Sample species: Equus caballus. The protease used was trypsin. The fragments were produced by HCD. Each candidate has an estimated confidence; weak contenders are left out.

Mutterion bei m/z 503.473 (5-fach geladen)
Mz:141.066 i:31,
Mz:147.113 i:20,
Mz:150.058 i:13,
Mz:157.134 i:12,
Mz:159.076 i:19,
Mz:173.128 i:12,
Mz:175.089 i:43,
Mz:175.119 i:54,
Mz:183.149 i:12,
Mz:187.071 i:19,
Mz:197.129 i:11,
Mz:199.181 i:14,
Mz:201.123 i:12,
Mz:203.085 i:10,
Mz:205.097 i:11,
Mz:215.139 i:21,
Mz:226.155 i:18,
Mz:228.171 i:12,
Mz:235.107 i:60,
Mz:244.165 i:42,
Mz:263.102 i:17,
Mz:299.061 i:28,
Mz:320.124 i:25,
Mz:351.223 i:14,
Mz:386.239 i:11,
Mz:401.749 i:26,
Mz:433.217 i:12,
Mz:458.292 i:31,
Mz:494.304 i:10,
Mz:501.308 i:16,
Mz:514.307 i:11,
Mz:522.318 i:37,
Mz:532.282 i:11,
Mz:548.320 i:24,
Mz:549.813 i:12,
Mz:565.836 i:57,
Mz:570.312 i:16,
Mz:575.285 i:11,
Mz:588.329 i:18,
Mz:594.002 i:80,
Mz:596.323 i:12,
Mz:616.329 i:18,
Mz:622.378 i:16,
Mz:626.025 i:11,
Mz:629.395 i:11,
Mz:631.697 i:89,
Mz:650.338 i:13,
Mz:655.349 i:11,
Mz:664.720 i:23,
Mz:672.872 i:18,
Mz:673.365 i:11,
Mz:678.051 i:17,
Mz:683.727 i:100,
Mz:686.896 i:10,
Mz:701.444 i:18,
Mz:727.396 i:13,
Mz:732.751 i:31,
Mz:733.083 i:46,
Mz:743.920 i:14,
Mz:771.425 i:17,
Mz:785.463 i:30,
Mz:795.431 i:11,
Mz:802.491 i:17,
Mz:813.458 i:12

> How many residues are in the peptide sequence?
Number of residues: 23.

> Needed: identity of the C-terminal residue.
Arginine (R)

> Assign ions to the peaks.
ion	m/z
y1 +R	175.119
y6	701.444
y6(2+)	351.223
y7 +T	802.491
y7(2+)	401.749
y8(2+) +L	458.292
y10(2+) +GA	522.318
y11(2+) +S	565.836
y12(2+) +L	622.378
y13(2+) +E	686.896
y14(2+) +N	743.920
y15(3+) +R	548.320
y16(3+) +H	594.002
y17(3+) +L	631.697
y18(3+) +V	664.720
y19(3+) +G	683.727
y20(3+) +F	732.751
b2 +MA	203.085
y4-NH3	514.307
y7-NH3	785.463
y15-NH3(2+)	813.458
a2	175.089
TG-H2O internal	141.066
TG internal	159.076
LS-CO internal	173.128
AD internal	187.071
LT-H2O internal	197.129
LS internal	201.123
FG internal	205.097
LT internal	215.139
DF-CO internal	235.107
DF internal	263.102
DFG internal	320.124
y20(3+) isotope	733.083

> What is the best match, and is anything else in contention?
{"MADFGVLHRNELSGALTGLTRVR": "very strong, 99%"}

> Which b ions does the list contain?
b2.